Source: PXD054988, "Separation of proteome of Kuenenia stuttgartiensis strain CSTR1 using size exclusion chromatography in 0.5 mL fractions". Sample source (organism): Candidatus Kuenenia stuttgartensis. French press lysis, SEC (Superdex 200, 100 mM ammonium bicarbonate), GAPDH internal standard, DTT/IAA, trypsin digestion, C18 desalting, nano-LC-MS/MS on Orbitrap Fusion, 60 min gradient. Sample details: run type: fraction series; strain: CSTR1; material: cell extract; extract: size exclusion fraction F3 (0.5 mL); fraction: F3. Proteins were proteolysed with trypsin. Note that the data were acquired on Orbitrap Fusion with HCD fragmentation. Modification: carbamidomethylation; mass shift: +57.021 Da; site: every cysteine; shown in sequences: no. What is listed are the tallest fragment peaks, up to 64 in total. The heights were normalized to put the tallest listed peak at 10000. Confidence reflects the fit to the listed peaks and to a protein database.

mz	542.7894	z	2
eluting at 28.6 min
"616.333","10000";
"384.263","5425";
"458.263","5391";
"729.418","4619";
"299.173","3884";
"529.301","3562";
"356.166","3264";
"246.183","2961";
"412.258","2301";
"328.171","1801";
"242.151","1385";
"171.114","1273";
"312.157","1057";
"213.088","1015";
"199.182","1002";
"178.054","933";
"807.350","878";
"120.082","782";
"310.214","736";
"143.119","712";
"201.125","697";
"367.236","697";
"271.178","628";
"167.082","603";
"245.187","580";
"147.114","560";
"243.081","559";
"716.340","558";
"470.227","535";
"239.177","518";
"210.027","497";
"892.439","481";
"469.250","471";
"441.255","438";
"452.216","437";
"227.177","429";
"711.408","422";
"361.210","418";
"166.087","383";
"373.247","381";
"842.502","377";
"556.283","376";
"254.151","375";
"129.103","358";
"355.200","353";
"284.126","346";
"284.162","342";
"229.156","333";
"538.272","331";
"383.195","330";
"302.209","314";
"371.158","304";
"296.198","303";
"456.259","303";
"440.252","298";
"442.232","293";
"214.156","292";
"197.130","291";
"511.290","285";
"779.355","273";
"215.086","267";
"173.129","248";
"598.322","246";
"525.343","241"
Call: [-17.0265]-QMILSAPDVK - 99%
Formula: C48H81N11O15S | Calculated mass: 1083.5634 Da | Explained intensity: 60% | Bonds covered: 8 of 9 | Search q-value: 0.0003 | Species: Kuenenia stuttgartiensis | Residues whose order the peaks leave open: Q1-M2
What each peak is: y1-H2O at 129.103, y1 at 147.114, internal LS-CO at 173.129, internal IL-CO at 199.182, internal LS at 201.125, internal PD at 213.088, a2 at 215.086, internal IL at 227.177, y2-NH3 at 229.156, b2 at 243.081, y2 at 246.183, internal APD at 284.126, internal PDV at 312.157, a3 at 328.171, b3 at 356.166, y3 at 361.210, internal SAPD at 371.158, internal APDV at 383.195, y4-H2O at 440.252, a4 at 441.255, y4 at 458.263, b4 at 469.250, y5-H2O at 511.290, y5 at 529.301, b5-H2O at 538.272, b5 at 556.283, y6-H2O at 598.322, y6 at 616.333, y7-H2O at 711.408, y7 at 729.418, y8 at 842.502